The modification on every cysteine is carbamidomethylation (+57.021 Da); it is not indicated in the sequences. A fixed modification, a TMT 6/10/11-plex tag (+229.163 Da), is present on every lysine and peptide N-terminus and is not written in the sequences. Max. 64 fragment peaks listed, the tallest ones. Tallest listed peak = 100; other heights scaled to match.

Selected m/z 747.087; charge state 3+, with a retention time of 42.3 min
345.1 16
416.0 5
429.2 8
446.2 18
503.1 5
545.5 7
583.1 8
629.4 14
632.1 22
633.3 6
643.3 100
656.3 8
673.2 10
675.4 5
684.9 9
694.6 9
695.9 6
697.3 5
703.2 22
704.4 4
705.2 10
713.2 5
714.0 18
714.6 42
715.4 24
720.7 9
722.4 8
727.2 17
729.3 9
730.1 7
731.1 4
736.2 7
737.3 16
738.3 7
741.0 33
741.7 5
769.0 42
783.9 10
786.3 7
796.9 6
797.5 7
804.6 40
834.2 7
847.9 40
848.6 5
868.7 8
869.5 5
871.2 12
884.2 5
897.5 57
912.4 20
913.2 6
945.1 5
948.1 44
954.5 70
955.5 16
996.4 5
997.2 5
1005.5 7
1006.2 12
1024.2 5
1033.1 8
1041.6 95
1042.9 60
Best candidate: DASEAPAGKPALQVPSSR
Estimated probability: 0.99
Modified residues: only the fixed ones
Matched intensity: 58%
Cleavages seen: 13 of 17
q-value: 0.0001
From protein: WAS/WASL-interacting protein family member 2 (Wipf2, Q6PEV3)
Peak labels: 345.1 b1, 416.0 b2, 429.2 y8^2 or y4-NH3, 446.2 y4, 503.1 b3, 632.1 b4, 643.3 b9^2, 656.3 y10^2 or y6-NH3, 673.2 y6, 684.9 y11^2, 703.2 b5, 720.7 y12^2, 727.2 b11^2, 741.0 precursor-H2O^3, 769.0 y13^2, 783.9 b12^2, 786.3 y7, 804.6 y14^2, 847.9 b13^2, 871.2 b7, 897.5 b14^2, 912.4 y16^2, 948.1 y17^2, 954.5 y9, 955.5 y9 13C, 1033.1 b17^2

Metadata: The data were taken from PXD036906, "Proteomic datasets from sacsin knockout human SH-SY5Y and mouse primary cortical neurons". The specimen is from Mus musculus. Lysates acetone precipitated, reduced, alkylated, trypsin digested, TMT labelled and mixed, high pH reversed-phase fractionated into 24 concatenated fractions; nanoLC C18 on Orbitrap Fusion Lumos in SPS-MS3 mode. Peptides were produced with trypsin as the protease. For these spectra the fragmentation method was CID. Fragment tolerance: 0.5 m/z.